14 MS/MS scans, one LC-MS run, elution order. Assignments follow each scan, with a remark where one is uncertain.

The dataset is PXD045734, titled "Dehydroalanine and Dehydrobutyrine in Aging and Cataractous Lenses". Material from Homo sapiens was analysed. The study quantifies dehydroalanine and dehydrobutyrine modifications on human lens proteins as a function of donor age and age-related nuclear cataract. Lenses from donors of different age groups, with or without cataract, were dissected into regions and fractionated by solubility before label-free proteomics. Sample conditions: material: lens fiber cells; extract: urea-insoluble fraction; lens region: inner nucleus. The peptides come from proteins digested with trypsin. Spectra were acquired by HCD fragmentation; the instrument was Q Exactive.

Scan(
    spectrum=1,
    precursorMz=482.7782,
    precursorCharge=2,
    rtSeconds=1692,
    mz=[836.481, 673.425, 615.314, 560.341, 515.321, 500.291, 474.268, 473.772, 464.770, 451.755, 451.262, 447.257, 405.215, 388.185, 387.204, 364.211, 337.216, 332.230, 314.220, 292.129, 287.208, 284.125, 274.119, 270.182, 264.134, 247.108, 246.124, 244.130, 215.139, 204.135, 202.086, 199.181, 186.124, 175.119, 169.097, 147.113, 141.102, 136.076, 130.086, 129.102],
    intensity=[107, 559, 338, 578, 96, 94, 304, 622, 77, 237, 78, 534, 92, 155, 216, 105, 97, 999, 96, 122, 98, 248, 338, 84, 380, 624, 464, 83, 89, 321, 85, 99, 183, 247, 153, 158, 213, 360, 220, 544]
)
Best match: QYLLDK(cam)K, probability 75%
Identified fragments:
129.102 y1-H2O
130.086 y1-NH3
136.076 imm(Y)
147.113 y1
264.134 a2
274.119 b2-H2O
292.129 b2
314.220 y2-H2O
332.230 y2
337.216 y5²⁺
387.204 b3-H2O
388.185 b3-NH3
405.215 b3
447.257 y3
473.772 parent-H2O²⁺
474.268 parent-NH3²⁺
500.291 b4-H2O
560.341 y4
615.314 b5-H2O
673.425 y5
836.481 y6

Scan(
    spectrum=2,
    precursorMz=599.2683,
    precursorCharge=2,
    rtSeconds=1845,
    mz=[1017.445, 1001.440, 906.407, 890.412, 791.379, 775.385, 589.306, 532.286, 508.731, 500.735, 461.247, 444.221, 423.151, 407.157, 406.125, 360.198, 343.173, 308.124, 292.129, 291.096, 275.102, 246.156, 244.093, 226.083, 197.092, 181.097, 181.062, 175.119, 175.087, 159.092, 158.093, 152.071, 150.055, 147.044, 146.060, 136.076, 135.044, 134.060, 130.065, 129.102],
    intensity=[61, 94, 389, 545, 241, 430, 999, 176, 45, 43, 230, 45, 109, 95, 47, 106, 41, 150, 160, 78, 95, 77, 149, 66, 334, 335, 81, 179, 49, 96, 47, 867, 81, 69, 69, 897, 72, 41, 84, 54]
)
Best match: YQDW(ox)GATNAR, probability 55%
Identified fragments:
136.076 imm(Y)
158.093 y1-NH3
159.092 imm(W)
175.119 y1
244.093 int. QD
246.156 y2
275.102 b2-NH3
292.129 b2
343.173 y3-NH3
360.198 y3
407.157 b3
444.221 y4-NH3
461.247 y4
508.731 y9-H2O²⁺
532.286 y5
589.306 y6
791.379 y7
906.407 y8
1017.445 y9-NH3

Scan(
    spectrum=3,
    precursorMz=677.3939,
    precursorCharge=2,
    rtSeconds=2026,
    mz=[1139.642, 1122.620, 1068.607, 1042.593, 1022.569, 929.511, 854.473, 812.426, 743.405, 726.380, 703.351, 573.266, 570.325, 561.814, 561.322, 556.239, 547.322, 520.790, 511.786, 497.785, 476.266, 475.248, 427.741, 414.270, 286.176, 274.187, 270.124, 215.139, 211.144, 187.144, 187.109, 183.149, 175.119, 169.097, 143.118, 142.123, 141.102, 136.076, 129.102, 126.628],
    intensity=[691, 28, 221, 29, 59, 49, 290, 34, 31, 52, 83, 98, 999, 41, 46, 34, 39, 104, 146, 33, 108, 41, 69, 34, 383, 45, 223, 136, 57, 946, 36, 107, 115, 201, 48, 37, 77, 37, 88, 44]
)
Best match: TIPITREEKPAV, probability 85%
Monoisotopic mass: 1352.7664 Da | Cleavages seen: 5 of 11 | Protein's organism: Homo sapiens | Residues the ladder does not order: T1-I2, T5-E8, P10-V12
Identified fragments:
141.102 int. PA-CO
169.097 int. PA
183.149 int. IP-CO
187.144 a2
211.144 int. IP
215.139 b2
286.176 y3
414.270 y4
561.322 y10-H2O²⁺
561.814 y10-NH3²⁺
570.325 y10²⁺
726.380 int. PITREE
929.511 y8
1042.593 y9
1068.607 b9
1122.620 y10-NH3
1139.642 y10

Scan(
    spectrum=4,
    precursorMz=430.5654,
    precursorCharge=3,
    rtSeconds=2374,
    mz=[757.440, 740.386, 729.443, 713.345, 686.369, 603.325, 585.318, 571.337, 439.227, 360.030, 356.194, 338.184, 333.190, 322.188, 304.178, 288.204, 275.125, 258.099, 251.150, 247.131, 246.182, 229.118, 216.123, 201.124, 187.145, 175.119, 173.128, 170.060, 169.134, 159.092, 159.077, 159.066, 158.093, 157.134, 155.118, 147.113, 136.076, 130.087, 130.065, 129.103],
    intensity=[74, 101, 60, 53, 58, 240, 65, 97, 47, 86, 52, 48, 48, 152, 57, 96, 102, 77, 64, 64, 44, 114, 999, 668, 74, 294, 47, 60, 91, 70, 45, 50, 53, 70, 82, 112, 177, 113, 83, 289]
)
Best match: DIAIHHPW(diox)IR, probability 85%
Monoisotopic mass: 1288.6677 Da | Cleavages seen: 6 of 9 | Protein's organism: Homo sapiens | Residues the ladder does not order: D1-I2, A3-I4, P7-W8
Identified fragments:
158.093 y1-NH3
159.092 imm(W)
175.119 y1
201.124 a2
229.118 b2
288.204 y2
322.188 int. AIH
439.227 y6²⁺
585.318 y4-H2O
603.325 y4
740.386 y5

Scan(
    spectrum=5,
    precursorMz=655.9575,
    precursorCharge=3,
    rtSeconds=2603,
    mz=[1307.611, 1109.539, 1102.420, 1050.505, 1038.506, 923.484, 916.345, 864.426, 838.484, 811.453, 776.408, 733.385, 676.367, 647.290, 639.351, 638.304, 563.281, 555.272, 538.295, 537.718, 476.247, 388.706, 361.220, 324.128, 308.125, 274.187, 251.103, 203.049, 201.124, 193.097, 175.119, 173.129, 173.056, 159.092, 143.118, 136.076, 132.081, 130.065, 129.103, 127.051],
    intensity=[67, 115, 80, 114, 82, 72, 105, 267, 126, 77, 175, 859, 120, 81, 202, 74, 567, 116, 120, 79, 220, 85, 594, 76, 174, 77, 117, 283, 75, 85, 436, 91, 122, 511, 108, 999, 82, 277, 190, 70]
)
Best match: GDYADHQQ(deam)WMGLSDSVR, probability 50%; GDYADHQ(deam)QWMGLSDSVR, probability 45%
The site of the modification is ambiguous.
Protein's organism: Homo sapiens
Identified fragments (top candidate):
136.076 imm(Y)
159.092 imm(W)
173.056 b2
173.129 int. LS-CO
175.119 y1
201.124 int. LS
274.187 y2
308.125 a3
324.128 int. ADH
361.220 y3
476.247 y4
563.281 y5
676.367 y6
733.385 y7
864.426 y8
916.345 b8
1050.505 y9
1102.420 b9
1307.611 y11

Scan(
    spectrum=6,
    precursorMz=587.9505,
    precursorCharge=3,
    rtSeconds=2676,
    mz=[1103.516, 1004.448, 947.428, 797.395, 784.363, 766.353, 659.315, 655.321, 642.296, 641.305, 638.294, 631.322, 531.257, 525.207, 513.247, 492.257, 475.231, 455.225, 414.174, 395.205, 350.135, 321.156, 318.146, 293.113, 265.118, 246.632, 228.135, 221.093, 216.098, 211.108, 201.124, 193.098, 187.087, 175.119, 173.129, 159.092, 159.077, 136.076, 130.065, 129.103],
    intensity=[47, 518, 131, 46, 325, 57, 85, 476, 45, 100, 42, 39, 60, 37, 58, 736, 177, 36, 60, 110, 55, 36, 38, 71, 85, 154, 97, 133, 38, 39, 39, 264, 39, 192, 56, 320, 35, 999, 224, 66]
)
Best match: VQSGTWVGYQ(deam)YPGYR, probability 99%
Monoisotopic mass: 1760.8158 Da | Cleavages seen: 9 of 14 | Protein's organism: Homo sapiens | Residues the ladder does not order: V1-Q2, S3-W6, G13-Y14
Identified fragments:
136.076 imm(Y)
159.077 int. GT
159.092 imm(W)
175.119 y1
193.098 int. GY-CO
211.108 b2-NH3
216.098 int. QS
221.093 int. GY
228.135 b2
246.632 y4²⁺
265.118 int. YQ(deam)-CO
293.113 int. YQ(deam)
318.146 int. YPG
321.156 y2-NH3
350.135 int. GYQ(deam)
395.205 y3
455.225 b5-H2O
475.231 y4-NH3
492.257 y4
631.322 a6
638.294 y5-NH3
641.305 b6-H2O
655.321 y5
659.315 b6
784.363 y6
797.395 b8-H2O
947.428 y7
1004.448 y8
1103.516 y9

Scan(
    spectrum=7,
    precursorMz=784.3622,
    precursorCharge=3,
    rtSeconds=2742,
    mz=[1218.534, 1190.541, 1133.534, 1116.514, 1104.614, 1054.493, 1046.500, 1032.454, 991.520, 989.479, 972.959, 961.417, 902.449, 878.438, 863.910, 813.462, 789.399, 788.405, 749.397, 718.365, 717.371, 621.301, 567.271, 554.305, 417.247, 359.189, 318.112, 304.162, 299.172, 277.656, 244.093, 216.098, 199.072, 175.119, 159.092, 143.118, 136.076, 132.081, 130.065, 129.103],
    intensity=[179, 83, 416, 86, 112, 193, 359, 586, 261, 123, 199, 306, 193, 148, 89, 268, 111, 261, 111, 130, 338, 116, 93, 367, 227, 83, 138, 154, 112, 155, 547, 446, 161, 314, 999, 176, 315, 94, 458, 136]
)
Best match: (cam)-GEYPRWDAWSGSNAYHIER, probability 65%; GE(cam)YPRWDAWSGSNAYHIER, probability 5%
The site of the modification is ambiguous.
Identified fragments (top candidate):
136.076 imm(Y)
159.092 imm(W)
175.119 y1
216.098 a2
244.093 b2
277.656 y4²⁺
304.162 y2
359.189 y5²⁺
417.247 y3
554.305 y4
567.271 y10²⁺
717.371 y5
788.405 y6
902.449 y7
961.417 b7
972.959 y16²⁺
989.479 y8
1032.454 b8
1046.500 y9
1054.493 y17²⁺
1116.514 y10-NH3
1133.534 y10
1190.541 a9
1218.534 b9

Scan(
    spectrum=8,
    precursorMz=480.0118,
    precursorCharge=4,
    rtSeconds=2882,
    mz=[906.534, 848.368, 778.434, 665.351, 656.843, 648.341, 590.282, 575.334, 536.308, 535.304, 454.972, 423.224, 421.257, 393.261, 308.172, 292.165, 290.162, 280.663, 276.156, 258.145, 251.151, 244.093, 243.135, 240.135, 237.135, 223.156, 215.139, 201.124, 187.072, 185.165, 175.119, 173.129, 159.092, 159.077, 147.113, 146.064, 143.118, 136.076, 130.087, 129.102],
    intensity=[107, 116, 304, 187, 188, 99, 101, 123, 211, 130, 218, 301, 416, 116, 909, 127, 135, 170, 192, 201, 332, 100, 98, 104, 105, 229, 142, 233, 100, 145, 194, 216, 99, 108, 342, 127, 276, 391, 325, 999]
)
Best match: AVHLPSGGQ(deam)YKIQ(deam)IFEK, probability 90%; AVHLPSGGQYKIQ(deam)IFEK with an M+1 precursor, probability 5%
The extra dalton could be deamidation or an isotope peak.
Monoisotopic mass: 1916.0044 Da | Cleavages seen: 11 of 16 | Protein's organism: Homo sapiens | Residues the ladder does not order: A1-H3, P5-S6, G7-Q9
Identified fragments (top candidate):
129.102 y1-H2O
130.087 y1-NH3
136.076 imm(Y)
143.118 a2
147.113 y1
159.077 int. GQ(deam)-CO
187.072 int. GQ(deam)
215.139 int. IQ(deam)-CO
223.156 int. HL-CO
237.135 int. VH
243.135 int. IQ(deam)
244.093 int. GGQ(deam)
251.151 int. HL
258.145 y2-H2O
276.156 y2
290.162 b3-H2O
292.165 int. YK
308.172 b3
393.261 a4
421.257 b4
423.224 y3
535.304 y8²⁺
536.308 y4
656.843 y11²⁺
665.351 y5
778.434 y6
906.534 y7

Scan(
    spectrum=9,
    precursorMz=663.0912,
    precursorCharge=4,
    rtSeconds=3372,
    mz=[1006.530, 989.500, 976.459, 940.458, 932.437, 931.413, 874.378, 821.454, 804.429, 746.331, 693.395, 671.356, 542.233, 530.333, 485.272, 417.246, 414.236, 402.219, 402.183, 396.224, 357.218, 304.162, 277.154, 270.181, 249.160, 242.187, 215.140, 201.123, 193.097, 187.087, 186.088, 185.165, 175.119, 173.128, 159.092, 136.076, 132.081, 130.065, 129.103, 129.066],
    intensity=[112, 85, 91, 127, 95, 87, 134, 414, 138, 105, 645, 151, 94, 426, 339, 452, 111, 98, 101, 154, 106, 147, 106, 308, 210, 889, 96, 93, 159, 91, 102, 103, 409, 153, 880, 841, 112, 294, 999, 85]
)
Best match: (cam)-VLSGAWVGFEHAGFQGQQYILER, probability 75%
Identified fragments:
129.066 int. GA
129.103 a1
136.076 imm(Y)
159.092 imm(W)
173.128 int. LS-CO
175.119 y1
186.088 int. QG
201.123 int. LS
242.187 a2
249.160 int. YI-CO
270.181 b2
277.154 int. YI
304.162 y2
357.218 b3
396.224 b4-H2O
414.236 b4
417.246 y3
485.272 b5
530.333 y4
671.356 b6
693.395 y5
804.429 y6-NH3
821.454 y6
940.458 y16²⁺
989.500 y8-NH3
1006.530 y8

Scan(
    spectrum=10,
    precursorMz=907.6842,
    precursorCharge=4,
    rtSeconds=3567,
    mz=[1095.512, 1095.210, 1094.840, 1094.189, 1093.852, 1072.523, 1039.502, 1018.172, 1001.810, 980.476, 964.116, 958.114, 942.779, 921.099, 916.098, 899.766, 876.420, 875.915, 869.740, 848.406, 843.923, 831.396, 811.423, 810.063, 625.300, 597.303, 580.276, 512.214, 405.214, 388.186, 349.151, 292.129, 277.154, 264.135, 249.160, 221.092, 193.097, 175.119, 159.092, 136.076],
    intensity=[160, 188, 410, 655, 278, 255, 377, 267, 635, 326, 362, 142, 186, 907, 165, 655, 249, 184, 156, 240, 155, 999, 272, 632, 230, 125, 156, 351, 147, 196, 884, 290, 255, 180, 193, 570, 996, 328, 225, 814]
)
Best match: GYQYLLEPGDFRHWNEWGAFQPQ(deam)M(ox)QSLRR with an M+1 precursor, probability 20%; GYQYLLEPGDFRHWNEWGAFQ(deam)PQM(ox)QSLRR with an M+1 precursor, probability 15%; GYQYLLEPGDFRHWN(deam)EWGAFQPQ(deam)M(ox)QSLRR, probability 5%; GYQYLLEPGDFRHWN(deam)EWGAFQPQM(ox)Q(deam)SLRR, probability 5%
Identified fragments (top candidate):
136.076 imm(Y)
159.092 imm(W)
175.119 y1
193.097 a2
221.092 b2
349.151 b3
405.214 int. QYL
512.214 b4
597.303 a5
625.300 b5
843.923 y14-CH4SO²⁺
875.915 y14²⁺
876.420 y14²⁺ isotope

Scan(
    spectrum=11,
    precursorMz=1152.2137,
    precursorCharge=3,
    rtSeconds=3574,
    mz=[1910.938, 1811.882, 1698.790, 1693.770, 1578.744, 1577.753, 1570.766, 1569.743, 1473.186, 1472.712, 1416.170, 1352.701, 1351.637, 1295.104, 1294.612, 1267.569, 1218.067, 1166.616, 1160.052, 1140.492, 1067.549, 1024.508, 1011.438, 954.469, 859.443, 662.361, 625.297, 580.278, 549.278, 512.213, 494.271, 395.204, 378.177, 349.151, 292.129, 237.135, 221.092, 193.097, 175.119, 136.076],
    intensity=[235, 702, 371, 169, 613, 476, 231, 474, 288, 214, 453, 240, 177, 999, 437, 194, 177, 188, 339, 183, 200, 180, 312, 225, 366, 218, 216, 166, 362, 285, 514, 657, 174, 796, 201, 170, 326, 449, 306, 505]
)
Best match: GYQYLLEPGDFRHWN(deam)EWGAFQPQMQSLR, probability 65%; GYQYLLEPGDFRHWNEWGAFQ(deam)PQMQSLR, probability 20%
The site of the modification is ambiguous.
Protein's organism: Homo sapiens
Identified fragments (top candidate):
136.076 imm(Y)
175.119 y1
193.097 a2
221.092 b2
349.151 b3
512.213 b4
625.297 b5
859.443 y7
1160.052 y18²⁺
1577.753 y13
1578.744 y13 isotope

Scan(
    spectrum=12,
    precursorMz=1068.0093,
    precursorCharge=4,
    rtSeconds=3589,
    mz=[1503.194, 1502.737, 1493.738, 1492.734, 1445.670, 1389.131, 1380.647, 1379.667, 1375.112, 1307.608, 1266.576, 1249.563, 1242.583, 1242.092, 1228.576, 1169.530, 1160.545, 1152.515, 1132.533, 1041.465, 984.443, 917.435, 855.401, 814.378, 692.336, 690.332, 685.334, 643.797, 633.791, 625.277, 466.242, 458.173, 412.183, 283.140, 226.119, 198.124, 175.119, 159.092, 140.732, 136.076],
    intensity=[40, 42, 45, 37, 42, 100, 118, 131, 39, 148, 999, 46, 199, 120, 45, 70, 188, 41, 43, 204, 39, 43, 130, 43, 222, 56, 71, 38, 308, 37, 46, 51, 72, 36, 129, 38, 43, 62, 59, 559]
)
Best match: C(cam)N(-nh3)SIKVEGGTWAVYERPNFAGYMYILPQGEYPEYQR, probability 70%
Identified fragments:
136.076 imm(Y)
159.092 imm(W)
175.119 y1
198.124 int. PQ-CO
226.119 int. PQ
283.140 int. PQG
412.183 int. PQGE
458.173 b4
466.242 y3
625.277 y10-NH3²⁺
633.791 y10²⁺
643.797 b12²⁺
685.334 b6
690.332 y11²⁺
692.336 y5
814.378 b7
855.401 y6
917.435 b16²⁺
984.443 y7
1041.465 y8
1160.545 b21²⁺
1169.530 y9
1228.576 y31³⁺
1266.576 y10
1307.608 b23²⁺
1379.667 y11
1389.131 b24²⁺
1445.670 b25²⁺
1492.734 y12
1493.738 y12 isotope

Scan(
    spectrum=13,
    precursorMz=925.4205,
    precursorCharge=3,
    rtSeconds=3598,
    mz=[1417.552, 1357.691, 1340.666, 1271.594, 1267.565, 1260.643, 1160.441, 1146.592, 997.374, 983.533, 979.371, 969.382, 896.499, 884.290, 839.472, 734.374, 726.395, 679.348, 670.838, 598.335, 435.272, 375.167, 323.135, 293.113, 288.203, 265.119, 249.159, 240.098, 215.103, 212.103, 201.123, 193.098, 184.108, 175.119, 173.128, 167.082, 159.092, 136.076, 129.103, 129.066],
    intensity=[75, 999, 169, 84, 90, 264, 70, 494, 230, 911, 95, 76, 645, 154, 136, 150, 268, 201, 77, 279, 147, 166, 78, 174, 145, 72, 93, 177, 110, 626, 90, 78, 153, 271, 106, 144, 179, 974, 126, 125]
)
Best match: VDSGC(cam)W(diox)M(ox)LYEQPNYSGLQYFLR, probability 85%
Monoisotopic mass: 2773.2152 Da | Cleavages seen: 15 of 21 | Protein's organism: Homo sapiens | Residues the ladder does not order: V1-D2, S3-M7, E10-Q11
Identified fragments:
136.076 imm(Y)
159.092 imm(W)
175.119 y1
184.108 int. PN-CO
212.103 int. PN
215.103 b2
265.119 int. YE-CO
288.203 y2
293.113 int. YE
375.167 int. PNY
435.272 y3
598.335 y4
670.838 y11-NH3²⁺
679.348 y11²⁺
726.395 y5
734.374 y12-H2O²⁺
839.472 y6
884.290 b7
896.499 y7
969.382 a8
979.371 b8-H2O
983.533 y8
997.374 b8
1146.592 y9
1160.441 b9
1260.643 y10
1340.666 y11-NH3
1357.691 y11
1417.552 b11

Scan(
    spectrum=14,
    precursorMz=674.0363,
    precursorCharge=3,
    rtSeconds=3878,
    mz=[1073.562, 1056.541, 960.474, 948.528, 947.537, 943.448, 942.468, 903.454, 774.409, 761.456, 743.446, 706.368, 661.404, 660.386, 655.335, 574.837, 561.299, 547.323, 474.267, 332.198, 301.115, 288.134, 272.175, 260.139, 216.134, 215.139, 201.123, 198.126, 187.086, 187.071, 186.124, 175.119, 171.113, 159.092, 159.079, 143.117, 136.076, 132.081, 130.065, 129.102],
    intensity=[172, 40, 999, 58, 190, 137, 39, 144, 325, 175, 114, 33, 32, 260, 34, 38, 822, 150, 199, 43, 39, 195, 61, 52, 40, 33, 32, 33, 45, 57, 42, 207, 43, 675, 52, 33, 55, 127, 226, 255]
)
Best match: SKFALITWIGENVSGLQ(deam)R, probability 95%
Monoisotopic mass: 2019.0789 Da | Cleavages seen: 10 of 17 | Protein's organism: Homo sapiens | Residues the ladder does not order: S1-K2, F3-L5, I6-T7, N12-V13, G15-Q17
Identified fragments:
143.117 int. IG-CO
159.092 imm(W)
171.113 int. IG
175.119 y1
187.071 int. GE
198.126 b2-H2O
215.139 int. IT
216.134 b2
260.139 int. TW-CO
288.134 int. TW
301.115 int. GEN
332.198 int. FAL
474.267 y4
547.323 b5
561.299 y5
743.446 b7-H2O
761.456 b7
774.409 y7
903.454 y8
942.468 y9-H2O
943.448 y9-NH3
947.537 b8
960.474 y9
1056.541 y10-NH3
1073.562 y10